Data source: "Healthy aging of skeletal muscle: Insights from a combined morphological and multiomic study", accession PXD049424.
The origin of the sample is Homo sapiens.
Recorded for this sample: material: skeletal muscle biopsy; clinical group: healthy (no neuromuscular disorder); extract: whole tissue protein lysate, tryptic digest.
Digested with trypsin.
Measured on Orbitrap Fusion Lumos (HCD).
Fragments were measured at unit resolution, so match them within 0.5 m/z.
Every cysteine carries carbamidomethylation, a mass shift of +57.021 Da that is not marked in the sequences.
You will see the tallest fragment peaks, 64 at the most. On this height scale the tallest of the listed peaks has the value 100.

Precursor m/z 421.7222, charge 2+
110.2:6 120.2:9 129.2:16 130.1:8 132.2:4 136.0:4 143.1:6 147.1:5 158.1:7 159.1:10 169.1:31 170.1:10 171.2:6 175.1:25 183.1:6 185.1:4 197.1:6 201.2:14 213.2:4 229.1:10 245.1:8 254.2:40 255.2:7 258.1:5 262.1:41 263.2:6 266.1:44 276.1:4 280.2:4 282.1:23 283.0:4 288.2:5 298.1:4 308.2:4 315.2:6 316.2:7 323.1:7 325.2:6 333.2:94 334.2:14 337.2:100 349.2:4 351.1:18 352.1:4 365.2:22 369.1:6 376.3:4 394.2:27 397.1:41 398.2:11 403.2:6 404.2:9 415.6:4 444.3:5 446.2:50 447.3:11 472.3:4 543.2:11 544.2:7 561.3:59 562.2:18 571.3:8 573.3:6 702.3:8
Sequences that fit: {"[Gln->pyro-Glu]-QGIDLASR": "99%"}
Modified residues: cyclisation to pyroglutamate on the N-terminus
Precursor mass error: +0.6 ppm
Backbone bonds with an ion: 6 of 7
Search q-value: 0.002
Protein match: Titin (TTN, Q8WZ42)
Location: 30410-30417
Protein's organism: Homo sapiens
What each peak is:
158.1 → y(1)-NH3+
169.1 → b(2)+
175.1 → y(1)+
245.1 → y(2)-NH3+
254.2 → a(3)+
262.1 → y(2)+
282.1 → b(3)+
315.2 → y(3)-H2O+
316.2 → y(3)-NH3+
333.2 → y(3)+
397.1 → b(4)+
398.2 → b(4)+ 13C
446.2 → y(4)+
447.3 → y(4)+ 13C
543.2 → y(5)-H2O+
561.3 → y(5)+
562.2 → y(5)+ 13C